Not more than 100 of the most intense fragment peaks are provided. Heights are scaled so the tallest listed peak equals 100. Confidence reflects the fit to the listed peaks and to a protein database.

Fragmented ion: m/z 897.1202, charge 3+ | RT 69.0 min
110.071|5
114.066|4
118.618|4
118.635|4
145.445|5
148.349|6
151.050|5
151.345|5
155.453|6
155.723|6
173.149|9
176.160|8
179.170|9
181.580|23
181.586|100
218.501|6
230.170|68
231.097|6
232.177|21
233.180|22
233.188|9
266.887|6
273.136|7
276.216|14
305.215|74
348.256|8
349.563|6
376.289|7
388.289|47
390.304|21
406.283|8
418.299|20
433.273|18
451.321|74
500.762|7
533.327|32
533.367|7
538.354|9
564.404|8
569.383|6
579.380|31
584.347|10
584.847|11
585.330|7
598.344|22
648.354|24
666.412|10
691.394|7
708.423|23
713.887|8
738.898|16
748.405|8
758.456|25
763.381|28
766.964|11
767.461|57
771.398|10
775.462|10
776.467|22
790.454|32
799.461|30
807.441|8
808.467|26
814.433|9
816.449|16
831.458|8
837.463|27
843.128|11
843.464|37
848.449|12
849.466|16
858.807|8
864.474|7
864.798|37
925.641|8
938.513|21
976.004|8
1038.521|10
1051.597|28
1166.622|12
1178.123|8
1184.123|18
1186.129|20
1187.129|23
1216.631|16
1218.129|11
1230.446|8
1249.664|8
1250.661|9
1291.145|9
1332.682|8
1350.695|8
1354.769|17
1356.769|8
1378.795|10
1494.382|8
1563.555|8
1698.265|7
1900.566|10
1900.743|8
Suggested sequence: [TMTpro]-IDDDK[TMTpro]M[Oxidation]T[Phospho]DLTEEQK[TMTpro]
Est. probability: 99%
Formula: C92[13C]21H189N20[15N]6O43PS
Precursor error: +0.0 ppm
Matched intensity: 28%
Species: Plasmodium falciparum
Neutral mass: 2688.339 Da
Order not fixed by the main ion series: M6-T7
Assignments: 451.321 [y1] | 579.380 [y2] | 708.423 [y3] | 837.463 [y4] | 938.513 [y5] | 1051.597 [y6] | 1166.622 [y7] | 418.299 [b1] | 533.327 [b2] | 648.354 [b3] | 763.381 [b4] | 598.344 [b5 2+] | 691.394 [y3-NH3] | 1249.664 [y8-H3PO4] | 390.304 [a1] | 305.215 [whole tag] | 1250.661 [y8-H3PO4 isotope]

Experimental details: The sample originates from Plasmodium falciparum 3D7. Experimental condition: strain: 3D7; material: schizonts; treatment: compound 2 for 2 h then washout for 15 min; extract: phosphopeptides (SMOAC TiO2 and Fe-NTA), high pH reversed-phase fraction; tmt mix: PKG-GFP control, pkg T695A and pkg T695E lines (rapamycin treated), 3 biological x 2 technical replicates; fraction: 4. Digestion protease: trypsin. The measurements used Orbitrap Eclipse as the mass spectrometer and HCD for fragmentation.